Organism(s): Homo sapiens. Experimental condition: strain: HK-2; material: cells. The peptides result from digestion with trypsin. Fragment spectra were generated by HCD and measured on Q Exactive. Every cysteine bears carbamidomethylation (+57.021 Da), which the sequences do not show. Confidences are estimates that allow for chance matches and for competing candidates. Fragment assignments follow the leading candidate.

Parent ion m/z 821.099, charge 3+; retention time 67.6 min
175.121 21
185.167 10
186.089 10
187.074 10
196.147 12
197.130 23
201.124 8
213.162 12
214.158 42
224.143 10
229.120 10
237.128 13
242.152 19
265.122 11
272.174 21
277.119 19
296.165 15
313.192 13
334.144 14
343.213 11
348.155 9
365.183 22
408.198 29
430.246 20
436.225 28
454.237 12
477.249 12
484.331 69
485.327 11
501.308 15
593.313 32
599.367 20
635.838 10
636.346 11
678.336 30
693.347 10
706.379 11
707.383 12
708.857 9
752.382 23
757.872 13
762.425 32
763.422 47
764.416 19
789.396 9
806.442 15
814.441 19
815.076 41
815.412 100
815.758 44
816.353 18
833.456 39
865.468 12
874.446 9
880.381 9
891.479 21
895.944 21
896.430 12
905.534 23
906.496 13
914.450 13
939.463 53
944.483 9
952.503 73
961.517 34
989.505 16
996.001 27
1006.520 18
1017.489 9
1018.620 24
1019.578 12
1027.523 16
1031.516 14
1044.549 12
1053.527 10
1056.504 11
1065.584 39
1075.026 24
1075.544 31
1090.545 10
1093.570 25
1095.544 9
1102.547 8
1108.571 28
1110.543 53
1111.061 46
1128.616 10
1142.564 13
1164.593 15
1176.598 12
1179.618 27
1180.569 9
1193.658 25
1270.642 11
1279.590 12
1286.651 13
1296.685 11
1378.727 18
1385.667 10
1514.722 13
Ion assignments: 408.198 y3 +CTK, 678.336 y6 +GNV, 914.450 y8 +VH, 1027.523 y9 +L, 1142.564 y10 +D, 1270.642 y11 +K, 635.838 y11 2+, 1385.667 y12 +D, 693.347 y12 2+, 1514.722 y13 +E, 757.872 y13 2+, 895.944 y15 2+ +YL, 939.463 y16 2+ +S, 996.001 y17 2+ +L, 1031.516 y18 2+ +A, 1075.026 y19 2+ +S, 1110.543 y20 2+ +A, 242.152 b2 +QL, 313.192 b3 +A, 896.430 y8-H2O, 224.143 b2-H2O, 296.165 b3-NH3, 454.237 b5-NH3, 708.857 b13-H2O 2+, 214.158 a2, 815.076 p-H2O 3+, 815.412 p-NH3 3+, 636.346 y11 2+ iso1
Best hit: QLASALSYLEDKDLVHGNVCTK
Est. probability: 99%
Modifications: only the fixed ones
Elemental formula: C106H173N29O36S
Explained intensity: 32%
Species: Homo sapiens
Neutral mass: 2460.275 Da